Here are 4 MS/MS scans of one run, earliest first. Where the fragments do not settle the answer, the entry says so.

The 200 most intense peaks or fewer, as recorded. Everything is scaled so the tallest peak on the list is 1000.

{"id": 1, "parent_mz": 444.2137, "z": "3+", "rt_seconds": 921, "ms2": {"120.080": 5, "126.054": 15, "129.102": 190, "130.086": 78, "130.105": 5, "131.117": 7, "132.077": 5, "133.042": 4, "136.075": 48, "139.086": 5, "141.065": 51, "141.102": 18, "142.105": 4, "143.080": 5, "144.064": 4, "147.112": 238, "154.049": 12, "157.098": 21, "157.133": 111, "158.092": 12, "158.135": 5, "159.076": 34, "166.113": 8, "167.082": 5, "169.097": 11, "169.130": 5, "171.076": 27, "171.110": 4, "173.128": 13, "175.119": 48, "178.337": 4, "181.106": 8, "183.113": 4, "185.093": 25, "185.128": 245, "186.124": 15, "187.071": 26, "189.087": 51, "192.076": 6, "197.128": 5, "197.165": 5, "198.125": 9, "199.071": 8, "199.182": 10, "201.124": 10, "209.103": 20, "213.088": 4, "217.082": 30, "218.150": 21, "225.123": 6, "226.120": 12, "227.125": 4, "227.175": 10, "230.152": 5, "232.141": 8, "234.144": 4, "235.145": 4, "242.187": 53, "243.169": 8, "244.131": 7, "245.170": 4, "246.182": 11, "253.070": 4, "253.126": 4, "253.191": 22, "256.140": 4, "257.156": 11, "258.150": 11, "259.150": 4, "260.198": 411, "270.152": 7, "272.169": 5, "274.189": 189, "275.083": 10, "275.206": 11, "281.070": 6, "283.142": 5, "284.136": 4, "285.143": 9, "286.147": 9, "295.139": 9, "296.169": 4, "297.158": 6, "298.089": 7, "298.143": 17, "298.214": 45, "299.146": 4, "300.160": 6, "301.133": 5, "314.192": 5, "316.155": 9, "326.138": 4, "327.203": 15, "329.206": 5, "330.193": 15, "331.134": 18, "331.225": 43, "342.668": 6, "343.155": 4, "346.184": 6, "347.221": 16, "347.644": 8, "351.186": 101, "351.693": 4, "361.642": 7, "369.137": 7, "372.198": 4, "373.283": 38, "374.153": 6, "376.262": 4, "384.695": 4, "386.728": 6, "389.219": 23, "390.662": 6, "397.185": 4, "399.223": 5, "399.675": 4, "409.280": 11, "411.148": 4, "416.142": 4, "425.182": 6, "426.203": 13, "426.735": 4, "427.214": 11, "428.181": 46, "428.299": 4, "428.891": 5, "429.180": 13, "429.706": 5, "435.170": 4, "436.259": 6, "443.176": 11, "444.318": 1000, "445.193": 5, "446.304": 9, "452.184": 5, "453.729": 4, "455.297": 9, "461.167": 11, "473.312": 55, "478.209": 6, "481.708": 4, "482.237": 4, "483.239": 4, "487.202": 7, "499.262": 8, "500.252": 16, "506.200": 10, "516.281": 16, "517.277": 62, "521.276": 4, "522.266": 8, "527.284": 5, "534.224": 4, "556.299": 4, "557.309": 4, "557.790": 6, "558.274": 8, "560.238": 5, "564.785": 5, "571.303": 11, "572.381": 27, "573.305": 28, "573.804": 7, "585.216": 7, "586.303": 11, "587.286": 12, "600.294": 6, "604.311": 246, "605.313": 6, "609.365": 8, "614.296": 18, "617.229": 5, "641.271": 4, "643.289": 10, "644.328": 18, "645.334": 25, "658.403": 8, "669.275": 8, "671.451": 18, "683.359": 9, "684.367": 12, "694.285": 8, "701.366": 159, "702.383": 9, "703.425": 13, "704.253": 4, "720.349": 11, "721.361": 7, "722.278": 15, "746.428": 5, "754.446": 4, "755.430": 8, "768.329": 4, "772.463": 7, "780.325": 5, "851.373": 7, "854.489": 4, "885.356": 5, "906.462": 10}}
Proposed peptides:
* SEAHC(+57.02)HYVTVK: low
Fragment ions: 130.086 = y1-NH3, 136.075 = immonium Y, 147.112 = y1, 189.087 = a2, 199.071 = b2-H2O, 217.082 = b2, 246.182 = y2, 361.642 = b6 2+, 397.185 = a4, 425.182 = b4, 428.299 = y4-H2O, 446.304 = y4, 453.729 = y7 2+, 522.266 = y8 2+, 534.224 = b9-H2O 2+, 557.790 = y9 2+, 585.216 = b5, 609.365 = y5, 694.285 = a6, 704.253 = b6-H2O, 722.278 = b6, 746.428 = y6, 885.356 = b7, 906.462 = y7

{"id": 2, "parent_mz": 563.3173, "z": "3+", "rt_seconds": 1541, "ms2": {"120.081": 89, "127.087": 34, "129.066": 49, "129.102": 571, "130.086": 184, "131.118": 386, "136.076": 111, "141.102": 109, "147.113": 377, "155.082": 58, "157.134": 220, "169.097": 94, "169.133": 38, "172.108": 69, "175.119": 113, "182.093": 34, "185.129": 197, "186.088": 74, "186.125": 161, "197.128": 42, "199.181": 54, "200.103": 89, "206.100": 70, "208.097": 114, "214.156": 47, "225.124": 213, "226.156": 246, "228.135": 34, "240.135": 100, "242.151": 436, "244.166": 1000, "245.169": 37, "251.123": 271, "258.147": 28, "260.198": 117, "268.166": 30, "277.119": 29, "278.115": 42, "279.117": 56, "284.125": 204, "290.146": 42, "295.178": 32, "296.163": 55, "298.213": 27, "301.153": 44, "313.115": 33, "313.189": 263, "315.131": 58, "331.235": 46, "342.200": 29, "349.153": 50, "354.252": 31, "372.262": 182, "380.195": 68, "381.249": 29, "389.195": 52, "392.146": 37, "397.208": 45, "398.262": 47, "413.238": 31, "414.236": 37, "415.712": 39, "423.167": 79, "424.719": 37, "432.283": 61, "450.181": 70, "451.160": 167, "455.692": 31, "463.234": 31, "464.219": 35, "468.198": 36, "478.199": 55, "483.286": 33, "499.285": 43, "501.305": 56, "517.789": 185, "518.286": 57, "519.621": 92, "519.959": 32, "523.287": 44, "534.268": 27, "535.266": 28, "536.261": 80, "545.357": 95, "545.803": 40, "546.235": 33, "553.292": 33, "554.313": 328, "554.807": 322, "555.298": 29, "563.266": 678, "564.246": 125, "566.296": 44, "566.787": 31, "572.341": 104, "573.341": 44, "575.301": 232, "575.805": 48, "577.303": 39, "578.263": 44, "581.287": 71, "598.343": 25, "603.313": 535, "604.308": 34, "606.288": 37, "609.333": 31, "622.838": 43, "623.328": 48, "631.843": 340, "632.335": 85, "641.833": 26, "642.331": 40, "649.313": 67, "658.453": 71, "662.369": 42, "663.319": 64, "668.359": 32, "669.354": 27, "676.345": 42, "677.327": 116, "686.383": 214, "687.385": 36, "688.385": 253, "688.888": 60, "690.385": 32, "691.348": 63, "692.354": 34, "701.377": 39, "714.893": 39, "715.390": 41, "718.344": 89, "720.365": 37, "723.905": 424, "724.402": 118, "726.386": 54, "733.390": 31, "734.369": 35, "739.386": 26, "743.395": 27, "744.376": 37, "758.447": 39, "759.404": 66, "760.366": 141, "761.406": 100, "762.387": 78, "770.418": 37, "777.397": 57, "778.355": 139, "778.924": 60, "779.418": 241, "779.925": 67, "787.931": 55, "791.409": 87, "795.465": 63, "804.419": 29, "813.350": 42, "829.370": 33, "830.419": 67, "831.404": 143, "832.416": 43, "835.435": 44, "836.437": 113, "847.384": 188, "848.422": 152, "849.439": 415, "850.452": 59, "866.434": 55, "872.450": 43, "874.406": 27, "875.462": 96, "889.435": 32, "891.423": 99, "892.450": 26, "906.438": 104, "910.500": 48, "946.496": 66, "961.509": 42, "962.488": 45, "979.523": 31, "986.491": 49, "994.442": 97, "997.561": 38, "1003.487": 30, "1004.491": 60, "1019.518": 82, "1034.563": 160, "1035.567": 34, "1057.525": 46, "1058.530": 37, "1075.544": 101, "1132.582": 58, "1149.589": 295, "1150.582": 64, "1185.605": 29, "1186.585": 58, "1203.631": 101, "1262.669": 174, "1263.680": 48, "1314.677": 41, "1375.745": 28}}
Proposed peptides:
* IQALLDK(+57.02)YNAEKPK: high
Fragment ions: 129.102 = y1-H2O, 130.086 = y1-NH3, 136.076 = immonium Y, 147.113 = y1, 157.134 = internal AL-CO, 172.108 = internal QA-CO, 185.129 = internal AL, 186.088 = internal NA, 200.103 = internal QA, 214.156 = a2, 225.124 = b2-NH3, 226.156 = y2-H2O, 240.135 = internal EK-H2O, 242.151 = b2, 244.166 = y2, 245.169 = y2 M+1, 258.147 = internal EK, 278.115 = internal YN, 295.178 = b3-H2O, 296.163 = b3-NH3, 298.213 = internal ALL, 301.153 = internal DK(+57.02), 313.189 = b3, 315.131 = internal NAE, 342.200 = internal LLD, 349.153 = internal YNA, 354.252 = y3-H2O, 372.262 = y3, 413.238 = internal ALLD, 414.236 = internal LDK(+57.02), 463.234 = internal K(+57.02)YN, 464.219 = internal DK(+57.02)Y, 483.286 = y4-H2O, 501.305 = y4, 517.789 = y8 2+, 518.286 = y8 2+ M+1, 534.268 = internal K(+57.02)YNA, 566.296 = y9-H2O 2+, 566.787 = y9-NH3 2+, 572.341 = y5, 573.341 = y5 M+1, 575.301 = y9 2+, 575.805 = y9 2+ M+1, 577.303 = internal LDK(+57.02)Y, 578.263 = internal DK(+57.02)YN, 622.838 = y10-H2O 2+, 623.328 = y10-NH3 2+, 631.843 = y10 2+, 669.354 = y6-NH3, 686.383 = y6, 687.385 = y6 M+1, 688.385 = y11 2+, 688.888 = y11 2+ M+1, 714.893 = y12-H2O 2+, 715.390 = y12-NH3 2+, 723.905 = y12 2+, 724.402 = y12 2+ M+1, 778.924 = y13-H2O 2+, 779.418 = y13-NH3 2+, 779.925 = y13-NH3 2+ M+1, 787.931 = y13 2+, 849.439 = y7, 1034.563 = y8, 1035.567 = y8 M+1, 1132.582 = y9-NH3, 1149.589 = y9, 1150.582 = y9 M+1, 1262.669 = y10, 1263.680 = y10 M+1, 1375.745 = y11

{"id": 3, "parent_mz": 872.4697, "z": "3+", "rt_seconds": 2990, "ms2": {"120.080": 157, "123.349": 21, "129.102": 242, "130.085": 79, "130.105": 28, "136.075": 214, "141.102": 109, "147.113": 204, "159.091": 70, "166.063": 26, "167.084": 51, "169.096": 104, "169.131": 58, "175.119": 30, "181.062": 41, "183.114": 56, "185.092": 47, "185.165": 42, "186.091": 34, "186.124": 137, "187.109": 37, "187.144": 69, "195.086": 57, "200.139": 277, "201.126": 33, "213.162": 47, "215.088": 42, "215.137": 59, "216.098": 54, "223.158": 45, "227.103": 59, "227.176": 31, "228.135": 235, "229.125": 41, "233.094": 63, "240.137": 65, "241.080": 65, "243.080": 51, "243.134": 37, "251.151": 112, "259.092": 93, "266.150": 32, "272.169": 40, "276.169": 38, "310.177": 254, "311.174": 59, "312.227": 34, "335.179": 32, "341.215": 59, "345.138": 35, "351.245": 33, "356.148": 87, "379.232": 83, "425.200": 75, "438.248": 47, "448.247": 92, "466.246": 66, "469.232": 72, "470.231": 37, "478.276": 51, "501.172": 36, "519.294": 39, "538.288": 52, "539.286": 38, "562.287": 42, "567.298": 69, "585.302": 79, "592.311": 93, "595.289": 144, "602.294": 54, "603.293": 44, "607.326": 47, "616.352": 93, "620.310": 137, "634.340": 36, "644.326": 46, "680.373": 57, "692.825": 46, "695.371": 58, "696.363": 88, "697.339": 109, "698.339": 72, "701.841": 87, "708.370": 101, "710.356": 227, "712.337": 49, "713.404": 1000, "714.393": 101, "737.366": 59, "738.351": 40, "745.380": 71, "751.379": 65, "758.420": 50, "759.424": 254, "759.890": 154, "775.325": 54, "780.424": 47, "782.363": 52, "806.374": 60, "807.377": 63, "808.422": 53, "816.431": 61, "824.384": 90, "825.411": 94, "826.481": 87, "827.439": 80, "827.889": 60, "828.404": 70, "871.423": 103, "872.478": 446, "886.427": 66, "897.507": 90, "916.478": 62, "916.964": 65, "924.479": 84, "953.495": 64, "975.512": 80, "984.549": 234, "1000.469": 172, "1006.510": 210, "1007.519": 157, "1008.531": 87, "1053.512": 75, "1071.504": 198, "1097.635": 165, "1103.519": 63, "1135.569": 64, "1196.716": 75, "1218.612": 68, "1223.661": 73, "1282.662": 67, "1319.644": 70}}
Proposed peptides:
* TLNHEIYEAK(+57.02)YVISAIPPALGMK: moderate
Fragment ions: 129.102 = y1-H2O, 130.085 = y1-NH3, 130.105 = y1-H2O M+1, 136.075 = immonium Y, 147.113 = y1, 187.144 = a2, 215.137 = b2, 266.150 = internal PPA, 311.174 = b3-H2O, 335.179 = y3, 438.248 = a4, 466.246 = b4, 519.294 = y5, 567.298 = internal PPALGM, 595.289 = b5, 616.352 = y6, 620.310 = b10-NH3 2+, 680.373 = a6, 696.363 = y7-NH3, 701.841 = b11-NH3 2+, 708.370 = b6, 710.356 = b11 2+, 713.404 = y7, 751.379 = b12-NH3 2+, 759.890 = b12 2+, 816.431 = b13 2+, 826.481 = y8, 897.507 = y9, 984.549 = y10, 1000.469 = b8, 1053.512 = b9-H2O, 1071.504 = b9, 1097.635 = y11, 1196.716 = y12

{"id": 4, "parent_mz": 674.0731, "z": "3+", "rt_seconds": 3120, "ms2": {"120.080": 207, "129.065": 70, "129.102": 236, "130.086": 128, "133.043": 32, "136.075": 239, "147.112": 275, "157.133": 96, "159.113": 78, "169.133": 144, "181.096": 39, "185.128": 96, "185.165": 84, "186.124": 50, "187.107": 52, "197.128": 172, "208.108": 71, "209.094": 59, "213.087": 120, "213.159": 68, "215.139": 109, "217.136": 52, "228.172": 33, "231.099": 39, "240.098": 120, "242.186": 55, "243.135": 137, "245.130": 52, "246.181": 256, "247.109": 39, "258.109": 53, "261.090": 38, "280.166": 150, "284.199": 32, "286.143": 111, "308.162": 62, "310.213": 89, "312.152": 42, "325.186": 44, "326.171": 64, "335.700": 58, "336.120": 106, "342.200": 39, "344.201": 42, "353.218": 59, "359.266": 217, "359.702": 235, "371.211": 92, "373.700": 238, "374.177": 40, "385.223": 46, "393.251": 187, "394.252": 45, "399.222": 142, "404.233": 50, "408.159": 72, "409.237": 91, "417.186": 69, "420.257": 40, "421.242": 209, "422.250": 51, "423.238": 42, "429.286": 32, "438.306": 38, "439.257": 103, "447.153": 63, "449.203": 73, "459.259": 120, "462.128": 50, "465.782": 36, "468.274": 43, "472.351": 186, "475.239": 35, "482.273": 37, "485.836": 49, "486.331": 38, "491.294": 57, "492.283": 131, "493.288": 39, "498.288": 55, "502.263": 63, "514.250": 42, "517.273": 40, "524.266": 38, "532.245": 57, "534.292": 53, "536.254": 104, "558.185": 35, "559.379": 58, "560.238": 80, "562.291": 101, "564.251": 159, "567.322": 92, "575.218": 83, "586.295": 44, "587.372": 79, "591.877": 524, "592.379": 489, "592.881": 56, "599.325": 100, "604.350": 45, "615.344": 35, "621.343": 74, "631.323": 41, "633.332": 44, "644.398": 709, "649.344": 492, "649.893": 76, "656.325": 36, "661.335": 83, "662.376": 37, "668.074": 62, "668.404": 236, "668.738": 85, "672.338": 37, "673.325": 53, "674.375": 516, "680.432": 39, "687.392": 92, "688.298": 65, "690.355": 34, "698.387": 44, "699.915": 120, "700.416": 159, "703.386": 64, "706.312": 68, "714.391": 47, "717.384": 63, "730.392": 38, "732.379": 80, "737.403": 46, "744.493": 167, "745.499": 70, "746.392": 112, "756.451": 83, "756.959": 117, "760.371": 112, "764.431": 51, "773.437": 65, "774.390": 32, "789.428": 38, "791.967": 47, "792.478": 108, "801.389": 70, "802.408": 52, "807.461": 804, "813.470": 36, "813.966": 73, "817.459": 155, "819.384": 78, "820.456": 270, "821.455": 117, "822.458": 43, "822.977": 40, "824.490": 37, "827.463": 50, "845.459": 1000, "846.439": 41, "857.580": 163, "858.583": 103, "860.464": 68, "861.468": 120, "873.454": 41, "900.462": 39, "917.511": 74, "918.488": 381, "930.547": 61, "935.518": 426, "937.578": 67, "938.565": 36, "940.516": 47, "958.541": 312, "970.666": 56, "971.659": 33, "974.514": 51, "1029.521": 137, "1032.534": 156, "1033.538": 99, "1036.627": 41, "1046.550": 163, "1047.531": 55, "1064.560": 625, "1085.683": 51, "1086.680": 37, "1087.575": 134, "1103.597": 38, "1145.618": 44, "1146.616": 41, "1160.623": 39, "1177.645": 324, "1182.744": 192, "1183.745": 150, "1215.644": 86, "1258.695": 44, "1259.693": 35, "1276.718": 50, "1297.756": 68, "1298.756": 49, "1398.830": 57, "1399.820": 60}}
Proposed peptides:
* QPVLAITDPDIIK(+57.02)TVLVK: moderate
Fragment ions: 129.102 = y1-H2O, 130.086 = y1-NH3, 147.112 = y1, 208.108 = b2-H2O, 209.094 = b2-NH3, 228.172 = y2-H2O, 246.181 = y2, 308.162 = b3-NH3, 310.213 = internal PVL, 325.186 = b3, 326.171 = internal PDI, 342.200 = internal DII, 359.266 = y3, 420.257 = b4-H2O, 421.242 = b4-NH3, 429.286 = y7 2+, 439.257 = internal PDII, 485.836 = y8 2+, 491.294 = b5-H2O, 492.283 = b5-NH3, 493.288 = b5-NH3 M+1, 559.379 = y5, 591.877 = y10 2+, 592.379 = y10 2+ M+1, 592.881 = y10 2+ M+2, 668.074 = prec-H2O 3+, 668.404 = prec-NH3 3+, 668.738 = prec-NH3 3+ M+1, 699.915 = y12 2+, 700.416 = y12 2+ M+1, 744.493 = y6, 745.499 = y6 M+1, 756.451 = y13 2+, 756.959 = y13 2+ M+1, 773.437 = b14-NH3 2+, 791.967 = y14 2+, 820.456 = b8-H2O, 821.455 = b8-H2O M+1, 822.458 = b8-H2O M+2, 822.977 = b15-NH3 2+, 857.580 = y7, 858.583 = y7 M+1, 917.511 = b9-H2O, 918.488 = b9-NH3, 935.518 = b9, 937.578 = y17-H2O 2+, 970.666 = y8, 1032.534 = b10-H2O, 1033.538 = b10-H2O M+1, 1085.683 = y9, 1086.680 = y9 M+1, 1145.618 = b11-H2O, 1146.616 = b11-H2O M+1, 1182.744 = y10, 1183.745 = y10 M+1, 1258.695 = b12-H2O, 1259.693 = b12-H2O M+1, 1276.718 = b12, 1297.756 = y11, 1298.756 = y11 M+1, 1398.830 = y12

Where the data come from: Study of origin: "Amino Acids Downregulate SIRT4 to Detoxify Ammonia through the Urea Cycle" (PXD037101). In terms of species, the sample is from Mus musculus. The study asks how amino acids regulate ammonia removal and shows that SIRT4 removes lysine carbamylation from ornithine transcarbamylase (OTC K307) to inactivate it. These two runs are carbamyl-lysine-enriched peptide analyses of mouse liver, used to screen for carbamylated proteins. Sample details: material: liver; extract: carbamyl-lysine peptide immunoenrichment. Peptides were generated by digestion with trypsin. Acquisition details: instrument Orbitrap Fusion Lumos, fragmentation HCD.